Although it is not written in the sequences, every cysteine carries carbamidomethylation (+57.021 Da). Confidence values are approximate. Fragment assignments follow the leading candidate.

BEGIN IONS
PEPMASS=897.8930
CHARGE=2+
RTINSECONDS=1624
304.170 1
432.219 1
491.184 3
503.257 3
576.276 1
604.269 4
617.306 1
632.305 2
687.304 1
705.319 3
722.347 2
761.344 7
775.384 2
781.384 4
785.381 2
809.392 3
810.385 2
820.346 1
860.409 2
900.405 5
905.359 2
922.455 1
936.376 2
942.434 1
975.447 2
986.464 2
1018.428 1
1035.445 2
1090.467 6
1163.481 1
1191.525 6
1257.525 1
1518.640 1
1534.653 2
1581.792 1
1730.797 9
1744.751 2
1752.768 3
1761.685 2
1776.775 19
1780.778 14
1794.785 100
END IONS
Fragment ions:
y3 432.219
b4 491.184
y4 503.257
a5 576.276
b5 604.269
y5 632.305
b6-H2O 687.304
b6 705.319
y6 761.344
b7 820.346
y7 860.409
y8 975.447
y9 1090.467
b10 1163.481
y10 1191.525
y13 1534.653
precursor 1794.785
Putative peptide: M[Oxidation]LDDLTDDVEEAQER, secure
Mods: oxidation on M1
Monoisotopic mass: 1793.7625 Da
Mass error: +5.0 ppm
Matched intensity: 63%
Cleavages seen: 10 of 14
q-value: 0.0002
Observed mass: 1793.771 Da

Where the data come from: Sample species: Phytophthora nicotianae. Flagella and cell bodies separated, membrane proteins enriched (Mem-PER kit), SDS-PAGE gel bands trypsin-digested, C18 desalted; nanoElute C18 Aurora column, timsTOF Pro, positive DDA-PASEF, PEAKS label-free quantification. Sample details: material: zoospore flagella membrane fraction; time: zoospore stage; medium: V8 liquid medium, then 2% water agar for 7 days, zoospores released in water; extract: membrane-enriched (Mem-PER), SDS-PAGE gel band in-gel tryptic digest. Digest: trypsin. Data were collected on timsTOF Pro.